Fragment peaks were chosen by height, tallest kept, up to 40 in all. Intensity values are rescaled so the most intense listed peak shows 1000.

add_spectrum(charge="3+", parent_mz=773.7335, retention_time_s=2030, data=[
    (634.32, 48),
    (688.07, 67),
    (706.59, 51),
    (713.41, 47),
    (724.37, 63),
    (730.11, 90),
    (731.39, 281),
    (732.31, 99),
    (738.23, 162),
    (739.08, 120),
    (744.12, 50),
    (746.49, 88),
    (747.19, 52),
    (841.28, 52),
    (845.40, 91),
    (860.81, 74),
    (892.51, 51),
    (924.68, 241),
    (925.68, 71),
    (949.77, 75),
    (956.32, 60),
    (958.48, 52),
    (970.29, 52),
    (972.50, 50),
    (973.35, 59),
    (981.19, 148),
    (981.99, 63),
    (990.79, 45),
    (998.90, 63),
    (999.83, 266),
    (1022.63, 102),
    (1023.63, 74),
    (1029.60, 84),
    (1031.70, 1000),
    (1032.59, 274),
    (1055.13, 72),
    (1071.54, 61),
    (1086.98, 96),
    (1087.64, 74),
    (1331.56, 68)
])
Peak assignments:
634.32 y5
731.39 y6
845.40 y7
924.68 y15(2+)
981.19 y16(2+)
1031.70 y17(2+)
972.50 b8
1071.54 b9
1029.60 b17(2+)
1086.98 b18(2+)
713.41 y6-18
1022.63 y17-18(2+)
738.23 b12(2+) or y12(2+)
732.31 y6 13C
Possible sequences:
1. (cam)-TVTIKEDQVM(ox)QQNPPKFDK, more likely than not, 70%
2. anything else, less likely, 30%
Observed mass: 2318.179 Da

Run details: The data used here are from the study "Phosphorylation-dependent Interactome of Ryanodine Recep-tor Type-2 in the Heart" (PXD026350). This one is from Mus musculus. Recorded for this sample: material: heart ventricle lysate. Digestion: trypsin. The measurements used LTQ Orbitrap Discovery as the mass spectrometer and CID for fragmentation. Fragment m/z values are accurate only to about 0.5.